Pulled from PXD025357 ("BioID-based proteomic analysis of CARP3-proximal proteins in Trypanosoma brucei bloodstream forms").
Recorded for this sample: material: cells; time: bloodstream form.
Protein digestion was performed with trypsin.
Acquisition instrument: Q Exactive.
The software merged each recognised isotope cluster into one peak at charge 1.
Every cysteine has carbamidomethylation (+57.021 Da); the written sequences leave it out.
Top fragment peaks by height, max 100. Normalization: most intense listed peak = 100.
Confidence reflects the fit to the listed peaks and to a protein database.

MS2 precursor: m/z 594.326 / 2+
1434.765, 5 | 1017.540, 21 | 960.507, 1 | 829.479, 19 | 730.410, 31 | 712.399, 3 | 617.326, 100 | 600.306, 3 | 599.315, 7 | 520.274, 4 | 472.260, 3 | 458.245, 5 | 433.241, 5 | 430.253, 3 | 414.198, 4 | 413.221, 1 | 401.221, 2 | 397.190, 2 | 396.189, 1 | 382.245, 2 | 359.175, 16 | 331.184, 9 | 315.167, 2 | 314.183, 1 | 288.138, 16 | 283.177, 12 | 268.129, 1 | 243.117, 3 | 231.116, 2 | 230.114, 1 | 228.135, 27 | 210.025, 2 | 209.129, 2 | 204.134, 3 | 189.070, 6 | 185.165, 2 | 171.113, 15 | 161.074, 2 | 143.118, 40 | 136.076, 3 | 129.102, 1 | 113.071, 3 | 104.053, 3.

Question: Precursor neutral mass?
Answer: 1186.637 Da, where the mass equals 2 times (m/z − 1.00728).

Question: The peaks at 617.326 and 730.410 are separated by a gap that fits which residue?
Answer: The match is leucine or isoleucine (L/I): gap 113.084, residue mass 113.084.

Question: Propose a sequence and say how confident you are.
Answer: AVGMVIPSTQGK
Confidence in the match: confident, 99%

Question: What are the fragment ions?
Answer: 204.13 -> y2, 433.24 -> y4, 520.27 -> y5, 617.33 -> y6, 730.41 -> y7, 829.48 -> y8, 1017.54 -> y10, 171.11 -> b2, 228.14 -> b3, 359.18 -> b4, 458.25 -> b5, 129.10 -> y1-H2O, 314.18 -> y3-H2O, 315.17 -> y3-NH3, 599.32 -> y6-H2O, 712.40 -> y7-H2O, 143.12 -> a2, 161.07 -> int GM-CO, 189.07 -> int GM, 230.11 -> int TQ, 231.12 -> int MV, 288.14 -> int VGM, 401.22 -> int GMVI, 414.20 -> int PSTQ, 104.05 -> imm(M)

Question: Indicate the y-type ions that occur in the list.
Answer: y2, y4, y5, y6, y7, y8 and y10.

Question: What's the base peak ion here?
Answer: m/z 617.326 represents y6, namely the last 6 residues (PSTQGK), charge 1+.